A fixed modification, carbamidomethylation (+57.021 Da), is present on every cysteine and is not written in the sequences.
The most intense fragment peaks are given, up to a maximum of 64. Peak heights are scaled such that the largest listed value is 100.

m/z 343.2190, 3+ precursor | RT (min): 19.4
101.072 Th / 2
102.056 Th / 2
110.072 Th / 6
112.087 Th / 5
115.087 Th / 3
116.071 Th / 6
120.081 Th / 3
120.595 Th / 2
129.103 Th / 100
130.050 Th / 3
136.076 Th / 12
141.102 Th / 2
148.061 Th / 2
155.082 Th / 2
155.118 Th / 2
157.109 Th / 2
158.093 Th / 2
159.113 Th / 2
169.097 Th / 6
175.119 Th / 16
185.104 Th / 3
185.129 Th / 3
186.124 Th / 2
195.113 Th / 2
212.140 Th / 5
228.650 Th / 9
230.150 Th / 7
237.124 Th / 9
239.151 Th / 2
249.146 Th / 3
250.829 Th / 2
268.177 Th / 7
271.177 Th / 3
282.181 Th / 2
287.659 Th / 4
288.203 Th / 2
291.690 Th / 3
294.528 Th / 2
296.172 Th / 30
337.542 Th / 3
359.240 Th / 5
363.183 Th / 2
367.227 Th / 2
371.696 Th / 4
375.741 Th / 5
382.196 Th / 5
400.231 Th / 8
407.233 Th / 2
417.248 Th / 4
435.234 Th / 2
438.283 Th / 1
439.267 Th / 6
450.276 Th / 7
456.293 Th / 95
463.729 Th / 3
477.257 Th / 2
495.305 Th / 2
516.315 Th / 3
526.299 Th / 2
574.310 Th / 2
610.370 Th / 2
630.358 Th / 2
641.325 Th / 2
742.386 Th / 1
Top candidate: KRINVRIE (highly likely)
Mods: none
Precursor mass error: +5.2 ppm
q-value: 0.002
Precursor neutral mass: 1026.635 Da
Termini: one end was not made by the enzyme
Annotation: 450.276: y7++; 268.177: b2-NH3; 112.087: immonium R-NH3; 375.741: b6-NH3++; 417.248: y3; 516.315: y4; 130.050: y1-H2O; 337.542: precursor-NH3+++; 102.056: immonium E; 148.061: y1; 495.305: b4-NH3; 630.358: y5

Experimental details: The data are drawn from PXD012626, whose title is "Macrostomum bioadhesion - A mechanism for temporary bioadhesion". Organism of origin: Macrostomum lignano. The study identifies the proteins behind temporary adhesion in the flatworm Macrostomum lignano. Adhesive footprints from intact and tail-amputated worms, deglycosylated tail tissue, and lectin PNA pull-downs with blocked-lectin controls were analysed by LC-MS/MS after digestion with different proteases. The peptides come from proteins digested with Lys-N. How were the spectra acquired? On Q Exactive, using HCD.